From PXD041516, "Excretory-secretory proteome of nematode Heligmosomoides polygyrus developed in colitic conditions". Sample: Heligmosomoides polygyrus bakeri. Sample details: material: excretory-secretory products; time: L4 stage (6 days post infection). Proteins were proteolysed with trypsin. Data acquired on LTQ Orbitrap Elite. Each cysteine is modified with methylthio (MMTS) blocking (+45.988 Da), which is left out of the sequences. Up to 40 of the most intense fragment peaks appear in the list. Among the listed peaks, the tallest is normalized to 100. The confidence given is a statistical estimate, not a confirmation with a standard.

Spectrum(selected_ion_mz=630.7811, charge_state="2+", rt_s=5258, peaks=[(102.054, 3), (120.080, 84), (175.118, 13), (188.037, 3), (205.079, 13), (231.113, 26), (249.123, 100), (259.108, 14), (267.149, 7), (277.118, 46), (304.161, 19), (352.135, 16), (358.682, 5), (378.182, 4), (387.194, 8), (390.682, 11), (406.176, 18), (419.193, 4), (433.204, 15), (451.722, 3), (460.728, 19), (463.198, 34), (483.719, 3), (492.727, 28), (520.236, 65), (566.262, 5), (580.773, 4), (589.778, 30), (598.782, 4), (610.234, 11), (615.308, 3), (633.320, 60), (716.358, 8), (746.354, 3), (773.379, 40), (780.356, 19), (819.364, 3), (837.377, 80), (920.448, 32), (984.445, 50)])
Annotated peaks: 175.118 (y1 +R), 304.161 (y2 +E), 433.204 (y3 +E), 520.236 (y4 +S), 633.320 (y5 +L), 780.356 (y6 +M[Oxidation]), 390.682 (y6(2+)), 837.377 (y7 +G), 419.193 (y7(2+)), 984.445 (y8 +F), 492.727 (y8(2+)), 566.262 (y9(2+) +F), 277.118 (b2 +EF), 615.308 (y5-H2O), 716.358 (y6-CH4SO), 358.682 (y6-CH4SO(2+)), 773.379 (y7-CH4SO), 819.364 (y7-H2O), 387.194 (y7-CH4SO(2+)), 920.448 (y8-CH4SO), 460.728 (y8-CH4SO(2+)), 483.719 (y8-H2O(2+)), 259.108 (b2-H2O), 406.176 (b3-H2O), 463.198 (b4-H2O), 610.234 (b5-H2O), 102.054 (a1), 249.123 (a2), 598.782 (precursor-CH4SO(2+)), 352.135 (internal FGM[Oxidation]), 120.080 (imm. F)
Leading candidate: EFFGM[Oxidation]LSEER, almost certain
Formula: C55H81N13O19S
Mass error: -1.3 ppm
Cleavages seen: 9 of 9
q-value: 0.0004
Neutral mass: 1259.548 Da